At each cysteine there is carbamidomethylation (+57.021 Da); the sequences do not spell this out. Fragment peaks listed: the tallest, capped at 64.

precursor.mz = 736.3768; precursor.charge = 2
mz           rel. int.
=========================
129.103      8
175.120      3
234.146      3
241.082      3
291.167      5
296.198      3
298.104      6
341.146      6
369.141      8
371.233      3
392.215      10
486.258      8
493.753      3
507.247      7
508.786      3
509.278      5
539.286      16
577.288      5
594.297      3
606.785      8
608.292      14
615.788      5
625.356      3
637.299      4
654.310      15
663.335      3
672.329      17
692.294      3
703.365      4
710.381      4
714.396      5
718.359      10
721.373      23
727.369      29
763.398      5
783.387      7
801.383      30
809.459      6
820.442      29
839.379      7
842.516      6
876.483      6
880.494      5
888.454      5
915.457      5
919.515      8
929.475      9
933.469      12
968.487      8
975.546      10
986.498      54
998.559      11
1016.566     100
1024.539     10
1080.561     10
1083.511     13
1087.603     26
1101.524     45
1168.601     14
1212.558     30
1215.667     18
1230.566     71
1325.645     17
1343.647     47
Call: KLEDGKFDFTGSK, probability 0.99
Matched intensity: 54%; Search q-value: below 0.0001; Protein match: ATP synthase subunit beta (BN1205_072870, A0A0F7UVN4); Location: 281-293; Taxon: Toxoplasma gondii; Neutral mass: 1470.739 Da; Order taken from the database: none
Assignments: {"y1-H2O": 129.103, "y2": 234.146, "y3": 291.167, "b3": 371.233, "y4": 392.215, "b4": 486.258, "y9 2+": 493.753, "y5": 539.286, "y11-H2O 2+": 606.785, "y11 2+": 615.788, "y6": 654.310, "y12 2+": 672.329, "parent-H2O 2+": 727.369, "y7": 801.383, "b8-H2O": 915.457, "y8": 929.475, "b8": 933.469, "y9-H2O": 968.487, "y9": 986.498, "y10-H2O": 1083.511, "y10": 1101.524, "y11-H2O": 1212.558, "y11": 1230.566, "b12": 1325.645, "y12": 1343.647}
Likely co-fragmented peptide: EEGAAPVVLTDGTSK (2+), giving y5 507.247, y6 608.292, y7 721.373, y8 820.442, y9 919.515, y10 1016.566, y11 1087.603, y13 1215.667

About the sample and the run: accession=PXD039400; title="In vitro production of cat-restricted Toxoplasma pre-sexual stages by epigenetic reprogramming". Species listed for the study: Homo sapiens and Toxoplasma gondii RH. Recorded for this sample: strain: RH AP2XII-1 mAID / AP2XI-2 mAID; material: infected human foreskin fibroblast cells; genotype: AP2XII-1 and AP2XI-2 conditional double knockdown (auxin-inducible degron); treatment: indole-3-acetic acid (AP2 depletion); time: 48 h; medium: DMEM with 10% fetal bovine serum. Cleavage enzyme: trypsin. Instrument: Q Exactive HF.